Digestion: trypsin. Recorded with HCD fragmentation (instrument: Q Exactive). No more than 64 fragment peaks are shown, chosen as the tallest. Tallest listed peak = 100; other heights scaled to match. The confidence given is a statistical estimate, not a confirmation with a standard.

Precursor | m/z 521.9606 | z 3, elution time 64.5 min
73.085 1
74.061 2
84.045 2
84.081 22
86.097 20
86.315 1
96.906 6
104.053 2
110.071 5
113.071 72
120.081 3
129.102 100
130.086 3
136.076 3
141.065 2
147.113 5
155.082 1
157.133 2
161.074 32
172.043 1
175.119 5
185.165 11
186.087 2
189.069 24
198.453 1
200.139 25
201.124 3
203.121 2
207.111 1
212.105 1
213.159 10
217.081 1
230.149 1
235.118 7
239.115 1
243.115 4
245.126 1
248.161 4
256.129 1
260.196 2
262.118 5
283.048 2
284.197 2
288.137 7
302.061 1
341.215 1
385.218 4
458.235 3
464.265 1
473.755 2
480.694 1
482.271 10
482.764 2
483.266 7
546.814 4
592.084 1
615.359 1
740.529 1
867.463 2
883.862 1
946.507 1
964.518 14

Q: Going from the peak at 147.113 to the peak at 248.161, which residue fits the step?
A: Subtraction gives 101.048, which matches the residue mass of threonine (T) (101.048).

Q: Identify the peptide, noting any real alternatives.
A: GMVLAKPGTINPHTK
ID confidence: secure

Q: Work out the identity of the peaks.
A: 74.06 = y1++, 84.08 = K-NH3 immonium, 86.10 = L/I immonium, 104.05 = M immonium, 110.07 = H immonium, 129.10 = y1-H2O+, 130.09 = y1-NH3+, 147.11 = y1+, 161.07 = a2+, 189.07 = b2+, 230.15 = y2-H2O+, 248.16 = y2+, 256.13 = internal PGT, 284.20 = internal VLA, 288.14 = b3+, 385.22 = y3+, 464.27 = y4-H2O+, 473.76 = y9-H2O++, 482.27 = y4+, 482.76 = y9++, 546.81 = y10++, 867.46 = y8+, 946.51 = y9-H2O+, 964.52 = y9+

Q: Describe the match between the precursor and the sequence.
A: A theoretical m/z of 521.9607 puts the error at -0.2 ppm.

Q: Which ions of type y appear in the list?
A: y1, y2, y3, y4, y8, y9 and y10.

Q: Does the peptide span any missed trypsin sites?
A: None.